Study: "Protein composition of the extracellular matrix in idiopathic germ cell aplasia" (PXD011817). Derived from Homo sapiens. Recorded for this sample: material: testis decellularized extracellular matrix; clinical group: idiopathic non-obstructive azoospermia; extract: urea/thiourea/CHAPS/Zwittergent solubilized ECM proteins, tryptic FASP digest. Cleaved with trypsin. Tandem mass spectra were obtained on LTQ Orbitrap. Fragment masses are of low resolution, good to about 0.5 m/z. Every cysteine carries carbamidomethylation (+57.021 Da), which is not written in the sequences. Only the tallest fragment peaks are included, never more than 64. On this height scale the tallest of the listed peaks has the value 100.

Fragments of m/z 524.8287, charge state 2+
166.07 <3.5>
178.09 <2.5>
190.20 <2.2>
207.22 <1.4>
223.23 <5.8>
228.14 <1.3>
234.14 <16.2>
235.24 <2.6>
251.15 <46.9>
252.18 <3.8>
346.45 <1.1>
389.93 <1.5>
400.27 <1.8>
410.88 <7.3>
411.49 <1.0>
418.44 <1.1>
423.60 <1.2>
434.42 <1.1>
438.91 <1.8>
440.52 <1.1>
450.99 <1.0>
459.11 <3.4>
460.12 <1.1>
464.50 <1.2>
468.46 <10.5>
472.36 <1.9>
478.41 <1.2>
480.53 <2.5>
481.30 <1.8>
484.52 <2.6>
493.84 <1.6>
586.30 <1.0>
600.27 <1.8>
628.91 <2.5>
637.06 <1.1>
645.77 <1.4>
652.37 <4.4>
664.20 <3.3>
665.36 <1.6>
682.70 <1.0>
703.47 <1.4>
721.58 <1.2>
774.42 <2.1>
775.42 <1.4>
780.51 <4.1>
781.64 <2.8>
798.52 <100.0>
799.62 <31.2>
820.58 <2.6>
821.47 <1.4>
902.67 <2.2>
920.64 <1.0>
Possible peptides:
* IHPELLAKK: 0.90
Bond coverage: 4 of 8; Measured neutral mass: 1047.643 Da
Identified fragments: 223.23: a2; 234.14: b2-17; 251.15: b2; 468.46: y8^2; 774.42: b7; 780.51: y7-18; 798.52: y7; 799.62: y7 M+1; 902.67: b8